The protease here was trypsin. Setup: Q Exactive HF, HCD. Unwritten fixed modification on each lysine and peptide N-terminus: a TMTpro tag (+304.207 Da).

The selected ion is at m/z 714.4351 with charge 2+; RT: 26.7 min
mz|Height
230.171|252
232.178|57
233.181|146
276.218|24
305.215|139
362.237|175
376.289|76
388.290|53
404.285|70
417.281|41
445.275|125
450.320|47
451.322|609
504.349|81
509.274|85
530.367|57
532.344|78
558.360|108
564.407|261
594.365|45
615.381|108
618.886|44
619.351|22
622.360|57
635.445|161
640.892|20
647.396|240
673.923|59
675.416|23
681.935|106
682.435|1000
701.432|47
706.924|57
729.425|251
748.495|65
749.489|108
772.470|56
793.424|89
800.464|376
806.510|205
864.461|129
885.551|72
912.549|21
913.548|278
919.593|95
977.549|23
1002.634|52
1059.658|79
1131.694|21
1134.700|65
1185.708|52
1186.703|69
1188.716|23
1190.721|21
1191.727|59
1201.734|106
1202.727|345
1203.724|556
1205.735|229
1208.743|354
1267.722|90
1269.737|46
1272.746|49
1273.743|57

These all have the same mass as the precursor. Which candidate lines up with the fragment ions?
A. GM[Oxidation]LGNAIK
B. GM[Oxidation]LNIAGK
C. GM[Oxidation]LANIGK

(A)
For the b and y ions, the match counts are 12 for A, 7 for B and 7 for C.

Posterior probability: 99%
Ions assigned: 305.215 is cleaved tag, 362.237 is b1, 445.275 is b2-CH4SO, 451.322 is y1, 509.274 is b2, 558.360 is b3-CH4SO, 564.407 is y2, 594.365 is a3, 615.381 is b4-CH4SO, 622.360 is b3, 635.445 is y3, 682.435 is precursor-CH4SO(2+), 729.425 is b5-CH4SO, 749.489 is y4, 793.424 is b5, 800.464 is b6-CH4SO, 806.510 is y5, 864.461 is b6, 913.548 is b7-CH4SO, 919.593 is y6, 977.549 is b7, 1002.634 is y7-CH4SO